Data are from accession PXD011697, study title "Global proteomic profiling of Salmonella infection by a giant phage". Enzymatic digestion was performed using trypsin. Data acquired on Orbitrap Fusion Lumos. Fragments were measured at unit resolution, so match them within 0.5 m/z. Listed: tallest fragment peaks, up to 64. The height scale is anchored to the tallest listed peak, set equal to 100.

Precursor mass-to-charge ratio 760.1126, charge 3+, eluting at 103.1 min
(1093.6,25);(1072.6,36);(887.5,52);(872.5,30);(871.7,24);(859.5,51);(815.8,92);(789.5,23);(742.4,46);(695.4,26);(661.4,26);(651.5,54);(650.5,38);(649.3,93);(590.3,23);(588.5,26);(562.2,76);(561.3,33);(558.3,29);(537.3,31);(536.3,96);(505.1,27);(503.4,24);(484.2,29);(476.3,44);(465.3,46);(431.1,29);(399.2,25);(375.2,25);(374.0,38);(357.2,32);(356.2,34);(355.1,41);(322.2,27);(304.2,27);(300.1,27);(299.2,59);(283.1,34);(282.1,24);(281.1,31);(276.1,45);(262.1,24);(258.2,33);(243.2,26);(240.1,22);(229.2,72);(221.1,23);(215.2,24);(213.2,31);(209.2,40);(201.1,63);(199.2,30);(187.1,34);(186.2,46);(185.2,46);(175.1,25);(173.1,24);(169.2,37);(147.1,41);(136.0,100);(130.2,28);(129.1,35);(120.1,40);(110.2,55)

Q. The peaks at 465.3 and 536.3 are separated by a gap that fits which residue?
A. Between the peaks lies a gap of 71.0, matching alanine (A), for which the residue mass is 71.0.

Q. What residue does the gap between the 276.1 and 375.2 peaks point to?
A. The step is 99.1; valine (V) has residue mass 99.1 and matches it.

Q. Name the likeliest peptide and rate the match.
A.
* DLVHAIPLYAIK(+57.02)QGLLTVEK	90%

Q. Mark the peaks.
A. 110.2 is immonium H, 136.0 is immonium Y, 147.1 is y1, 201.1 is a2, 229.2 is b2, 276.1 is y2, 374.0 is b7++, 375.2 is y3, 465.3 is b4, 476.3 is y4, 536.3 is b5, 537.3 is b5 13C, 649.3 is b6, 650.5 is b6 13C, 815.8 is y14++, 859.5 is b8, 872.5 is y15++, 887.5 is y8, 1072.6 is y9, 1093.6 is b10

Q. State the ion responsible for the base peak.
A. The signal at m/z 136.0 is annotated immonium Y: the immonium ion of tyrosine.

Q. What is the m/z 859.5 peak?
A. The ion observed at m/z 859.5 is b8. It represents the first 8 residues (DLVHAIPL), charge 1+.